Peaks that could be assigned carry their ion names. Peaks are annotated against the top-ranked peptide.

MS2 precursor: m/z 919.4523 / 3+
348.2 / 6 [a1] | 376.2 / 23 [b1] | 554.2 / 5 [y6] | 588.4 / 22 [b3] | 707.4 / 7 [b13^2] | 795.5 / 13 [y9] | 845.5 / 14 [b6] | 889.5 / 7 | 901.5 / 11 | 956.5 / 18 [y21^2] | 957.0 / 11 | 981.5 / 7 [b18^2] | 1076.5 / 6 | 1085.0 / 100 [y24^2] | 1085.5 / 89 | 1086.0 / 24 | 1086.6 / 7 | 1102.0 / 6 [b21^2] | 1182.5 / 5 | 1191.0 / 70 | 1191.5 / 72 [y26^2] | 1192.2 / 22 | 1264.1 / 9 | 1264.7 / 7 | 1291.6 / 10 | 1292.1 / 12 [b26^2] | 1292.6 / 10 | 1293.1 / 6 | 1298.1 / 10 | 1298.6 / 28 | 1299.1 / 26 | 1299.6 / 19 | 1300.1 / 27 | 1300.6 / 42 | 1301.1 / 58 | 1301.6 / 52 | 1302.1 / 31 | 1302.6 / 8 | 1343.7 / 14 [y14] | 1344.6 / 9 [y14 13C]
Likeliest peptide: [TMTpro]-APDSGLPSGGGGRPGC[Carbamidomethyl]AYPGSPGPGAR
Confidence in the match: fairly high
Modified residues: a TMTpro tag on the N-terminus and carbamidomethylation on C16
Chemical formula: C110[13C]7H183N35[15N]2O38S
Precursor error: -2.5 ppm
Explained intensity: 36%
Bonds covered: 7 of 26
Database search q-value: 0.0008
Source protein: F-box only protein 46 (FBXO46, Q6PJ61)
Taxon: Homo sapiens
Measured neutral mass: 2755.335 Da
Order taken from the database: P2-D3, S4-L6, P7-R13, P14-Y18, P19-S21, P22-A26

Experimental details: Organism(s): Homo sapiens. Recorded for this sample: strain: Ramos; material: cells; extract: streptavidin enrichment of probe-labelled proteins (protein-directed ABPP); method: TMT multiplex, MS3, Orbitrap; multiplexed conditions: DMSO or competitors FWG-1A, FWG-1B, FWG-2A, FWG-2B (50 µM, 3 h) followed by alkyne probes FWG-3A, FWG-3B, FWG-4A, FWG-4B (10 µM, 1 h); fraction: 07. The protease here was trypsin. The fragmentation method was CID. Fragments were measured at unit resolution, so match them within 0.5 m/z.